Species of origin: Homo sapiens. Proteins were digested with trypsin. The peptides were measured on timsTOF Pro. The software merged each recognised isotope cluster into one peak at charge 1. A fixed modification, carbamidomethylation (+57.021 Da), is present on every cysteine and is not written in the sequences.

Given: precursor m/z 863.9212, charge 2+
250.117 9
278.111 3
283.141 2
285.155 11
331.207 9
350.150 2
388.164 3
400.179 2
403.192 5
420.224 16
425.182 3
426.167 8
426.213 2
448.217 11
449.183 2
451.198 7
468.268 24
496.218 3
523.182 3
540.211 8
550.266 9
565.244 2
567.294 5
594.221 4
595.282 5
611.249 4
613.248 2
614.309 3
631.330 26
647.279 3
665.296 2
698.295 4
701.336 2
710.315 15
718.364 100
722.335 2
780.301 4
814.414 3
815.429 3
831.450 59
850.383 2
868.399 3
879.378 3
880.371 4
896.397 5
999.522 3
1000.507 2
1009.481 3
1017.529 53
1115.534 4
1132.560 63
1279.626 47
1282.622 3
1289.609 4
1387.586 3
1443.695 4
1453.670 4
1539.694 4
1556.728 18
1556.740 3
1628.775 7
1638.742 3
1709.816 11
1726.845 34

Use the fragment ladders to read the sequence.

The precursor m/z of 863.9212 at charge 2+ translates to a neutral mass of 1725.828 Da.

Starting from water plus a proton (19.018), the y series reads from the C-terminus:
y ion 331.207: +312.189 = possibly R + R
y ion 468.268: +137.061 = H
y ion 631.330: +163.062 = Y
y ion 718.364: +87.034 = S
y ion 831.450: +113.086 = L/I
y ion 1017.529: +186.079 = W
y ion 1132.560: +115.031 = D
y ion 1279.626: +147.066 = F
y ion 1556.728: +277.102 = a gap that fits N + Y (order open)
Step from the last y ion to MH+: 170.11 = a gap that fits A + V, or G + L/I (order open)

For the b series, read from the N-terminus and start from a proton (1.007):
b ion 285.155: +284.148 = a gap that fits Q + R (order open)
b ion 448.217: +163.062 = Y
b ion 595.282: +147.065 = F
b ion 710.315: +115.033 = D
b ion 896.397: +186.082 = W
b ion 1009.481: +113.084 = L/I

The complement of y 1556.728 lies 114.04 from b 285.155: N

Combined: [170.11]NYFDWLSYH[312.189]. These steps give only the mass of each gap. Any L could be I.

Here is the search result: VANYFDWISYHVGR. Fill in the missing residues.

170.11: VA, 170.106 by calculation
312.189: VGR, 312.191 by calculation
Total: 1725.826 Da calculated, 1725.828 Da from the precursor.

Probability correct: 99%
Marked peaks:
285.155  b3
331.207  y3
388.164  int. SYH
420.224  a4
425.182  int. NYF
426.167  int. YFD
448.217  b4
449.183  int. FDW
468.268  y4
496.218  int. ANYF
540.211  int. NYFD
550.266  int. WISY
567.294  a5
595.282  b5
614.309  y5-NH3
631.330  y5
701.336  y6-NH3
710.315  b6
718.364  y6
814.414  y7-NH3
831.450  y7
868.399  a7
879.378  b7-NH3
896.397  b7
999.522  y8-H2O
1000.507  y8-NH3
1009.481  b8
1017.529  y8
1115.534  y9-NH3
1132.560  y9
1279.626  y10
1539.694  y12-NH3
1556.728  y12
1726.845  precursor